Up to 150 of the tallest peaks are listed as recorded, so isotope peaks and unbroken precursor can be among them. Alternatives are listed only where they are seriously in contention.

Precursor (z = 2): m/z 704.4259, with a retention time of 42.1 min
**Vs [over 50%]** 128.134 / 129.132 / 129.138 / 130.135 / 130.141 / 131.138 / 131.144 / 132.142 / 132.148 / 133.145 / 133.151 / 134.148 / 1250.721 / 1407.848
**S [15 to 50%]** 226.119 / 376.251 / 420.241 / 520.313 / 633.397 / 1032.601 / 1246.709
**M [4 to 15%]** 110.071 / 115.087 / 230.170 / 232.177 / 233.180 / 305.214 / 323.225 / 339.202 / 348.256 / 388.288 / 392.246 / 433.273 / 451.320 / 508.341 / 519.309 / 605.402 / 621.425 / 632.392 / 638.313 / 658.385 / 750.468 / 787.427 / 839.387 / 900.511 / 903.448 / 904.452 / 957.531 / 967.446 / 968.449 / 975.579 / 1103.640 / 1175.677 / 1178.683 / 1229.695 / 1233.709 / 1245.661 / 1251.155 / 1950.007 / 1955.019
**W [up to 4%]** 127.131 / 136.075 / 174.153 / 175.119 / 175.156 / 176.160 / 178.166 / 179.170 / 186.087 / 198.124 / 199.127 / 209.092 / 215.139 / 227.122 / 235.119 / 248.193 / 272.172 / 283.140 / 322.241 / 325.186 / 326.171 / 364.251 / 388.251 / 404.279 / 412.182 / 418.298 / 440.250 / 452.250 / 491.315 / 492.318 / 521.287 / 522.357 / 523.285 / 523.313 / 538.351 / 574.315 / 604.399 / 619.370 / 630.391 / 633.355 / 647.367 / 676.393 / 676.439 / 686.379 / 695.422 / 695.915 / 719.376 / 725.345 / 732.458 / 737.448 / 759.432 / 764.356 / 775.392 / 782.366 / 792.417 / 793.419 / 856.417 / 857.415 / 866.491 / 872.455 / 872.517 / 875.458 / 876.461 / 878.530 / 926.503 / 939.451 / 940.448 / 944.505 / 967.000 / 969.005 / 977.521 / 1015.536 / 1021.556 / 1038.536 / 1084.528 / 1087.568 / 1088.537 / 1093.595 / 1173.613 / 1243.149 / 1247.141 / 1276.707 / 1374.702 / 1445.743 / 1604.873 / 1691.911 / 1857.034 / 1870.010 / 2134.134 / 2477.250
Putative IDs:
1) [TMTpro]-AGPQELGK[TMTpro] | 0.99
Theoretical neutral mass: 1406.8379 Da
Precursor error: -0.4 ppm
Intensity explained: 72%
Cleavages seen: 7 of 7
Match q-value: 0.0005
Order not fixed by the main ion series: none
Assigned peaks:
127.131  reporter ion
128.134  reporter ion
129.132  reporter ion
129.138  reporter ion
130.135  reporter ion
130.141  reporter ion
131.138  reporter ion
131.144  reporter ion
132.142  reporter ion
132.148  reporter ion
133.145  reporter ion
133.151  reporter ion
134.148  reporter ion
305.214  whole tag
348.256  a1
376.251  b1
433.273  b2
451.320  y1
491.315  y2-NH3
508.341  y2
604.399  y3-NH3
621.425  y3
630.391  a4
658.385  b4
695.422  prec-H2O++
695.915  prec-NH3++
732.458  y4-H2O
750.468  y4
759.432  a5
787.427  b5
872.517  a6
878.530  y5
900.511  b6
957.531  b7
975.579  y6
1032.601  y7
1407.848  prec

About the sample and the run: Derived from Rattus norvegicus. Sample conditions: material: hippocampus; time: aged (70 weeks old at start); tmt mix: ethanol gavage and water gavage rats; fraction: 2. Proteins were proteolysed with trypsin. For these measurements the instrument was Q Exactive HF.